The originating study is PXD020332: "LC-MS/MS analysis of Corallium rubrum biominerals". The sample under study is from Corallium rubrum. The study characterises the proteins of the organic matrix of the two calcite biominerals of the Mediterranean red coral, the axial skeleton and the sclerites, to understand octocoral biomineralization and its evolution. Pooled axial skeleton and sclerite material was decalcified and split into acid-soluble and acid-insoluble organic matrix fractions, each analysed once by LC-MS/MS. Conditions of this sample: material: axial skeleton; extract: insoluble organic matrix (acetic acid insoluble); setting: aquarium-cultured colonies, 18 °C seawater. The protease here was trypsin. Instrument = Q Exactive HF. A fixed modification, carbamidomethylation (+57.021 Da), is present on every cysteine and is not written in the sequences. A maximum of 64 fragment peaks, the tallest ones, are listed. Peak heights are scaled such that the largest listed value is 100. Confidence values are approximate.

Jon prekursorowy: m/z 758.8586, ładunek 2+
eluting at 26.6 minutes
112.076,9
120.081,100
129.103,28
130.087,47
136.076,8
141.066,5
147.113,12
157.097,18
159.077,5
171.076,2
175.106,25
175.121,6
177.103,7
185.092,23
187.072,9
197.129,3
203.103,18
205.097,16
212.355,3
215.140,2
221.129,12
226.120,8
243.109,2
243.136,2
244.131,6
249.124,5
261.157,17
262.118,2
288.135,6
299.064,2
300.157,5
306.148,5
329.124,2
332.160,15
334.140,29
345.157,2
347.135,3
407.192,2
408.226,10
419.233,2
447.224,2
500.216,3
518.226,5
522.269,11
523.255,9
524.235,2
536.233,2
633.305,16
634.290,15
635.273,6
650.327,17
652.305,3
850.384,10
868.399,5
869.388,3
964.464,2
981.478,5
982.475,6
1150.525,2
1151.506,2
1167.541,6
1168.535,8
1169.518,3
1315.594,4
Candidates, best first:
  TTFGEIW[Dioxidation]QNFNK (confidence 0.90)
Molecular formula: C69H97N17O22
Theoretical neutral mass: 1515.6994 Da
Mass error: +2.1 ppm
Intensity explained: 79%
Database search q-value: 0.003
From protein: Scleritin (I1VRM5)
Residues the ladder does not order: none
Peak annotations:
147.113 → y1
261.157 → y2
408.226 → y3
522.269 → y4
650.327 → y5
868.399 → y6
981.478 → y7
1167.541 → y9
203.103 → b2
407.192 → b4
536.233 → b5
129.103 → y1-H2O
130.087 → y1-NH3
244.131 → y2-NH3
633.305 → y5-NH3
964.464 → y7-NH3
1150.525 → y9-NH3
185.092 → b2-H2O
332.160 → b3-H2O
518.226 → b5-H2O
175.106 → a2
159.077 → internal GE-CO
177.103 → internal FG-CO
187.072 → internal GE
205.097 → internal FG
215.140 → internal EI-CO
221.129 → internal TF-CO
243.109 → internal QN
243.136 → internal EI
249.124 → internal TF
262.118 → internal NF
288.135 → internal TFG-H2O
300.157 → internal GEI
306.148 → internal TFG
334.140 → internal FGE
347.135 → internal W[Dioxidation]Q
447.224 → internal FGEI
120.081 → Imm-F
982.475 → y7 isotope
1168.535 → y9 isotope